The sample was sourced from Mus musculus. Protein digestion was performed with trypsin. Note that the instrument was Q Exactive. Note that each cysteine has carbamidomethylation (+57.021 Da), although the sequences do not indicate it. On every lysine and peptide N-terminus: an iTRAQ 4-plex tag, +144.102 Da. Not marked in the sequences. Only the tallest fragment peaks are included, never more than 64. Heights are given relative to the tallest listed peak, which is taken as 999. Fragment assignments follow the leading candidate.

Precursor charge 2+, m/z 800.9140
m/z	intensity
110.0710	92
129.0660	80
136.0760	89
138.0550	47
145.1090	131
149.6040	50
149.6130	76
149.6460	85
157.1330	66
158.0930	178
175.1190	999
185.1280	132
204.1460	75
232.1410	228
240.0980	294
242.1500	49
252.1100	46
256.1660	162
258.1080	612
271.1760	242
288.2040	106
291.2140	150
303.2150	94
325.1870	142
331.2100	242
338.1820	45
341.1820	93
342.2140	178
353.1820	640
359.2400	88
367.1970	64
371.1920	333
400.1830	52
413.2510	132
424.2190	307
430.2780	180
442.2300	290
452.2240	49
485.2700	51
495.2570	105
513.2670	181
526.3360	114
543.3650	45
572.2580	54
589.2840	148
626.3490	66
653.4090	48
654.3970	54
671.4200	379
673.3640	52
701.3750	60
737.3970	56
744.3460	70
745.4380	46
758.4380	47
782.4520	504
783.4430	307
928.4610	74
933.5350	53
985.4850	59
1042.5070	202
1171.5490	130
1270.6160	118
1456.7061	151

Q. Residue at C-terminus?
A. Arginine (R).

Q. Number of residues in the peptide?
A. The peptide has 13 residues.

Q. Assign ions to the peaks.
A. {"y1": 175.1190, "b2": 331.2100, "b1": 232.1410, "y9": 1042.5070, "b3": 430.2780, "y1-NH3": 158.0930, "y4": 589.2840, "internal GGPL": 325.1870, "cleaved tag": 145.1090, "y10": 1171.5490, "y11": 1270.6160, "a2": 303.2150, "immonium H": 110.0710, "immonium Y": 136.0760, "a1": 204.1460, "y7": 928.4610, "y8": 985.4850, "y4-NH3": 572.2580, "b6": 673.3640, "y3": 452.2240, "y2": 338.1820}

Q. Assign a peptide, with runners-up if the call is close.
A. SVVEGGPLEHNYR
Conf.: almost certain

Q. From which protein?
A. Carbonic anhydrase 5B, mitochondrial (Ca5b, Q9QZA0), residues 113 to 125.

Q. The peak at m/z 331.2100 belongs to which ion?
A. It is b2 at m/z 331.2100: the first 2 residues (SV), charge 1+.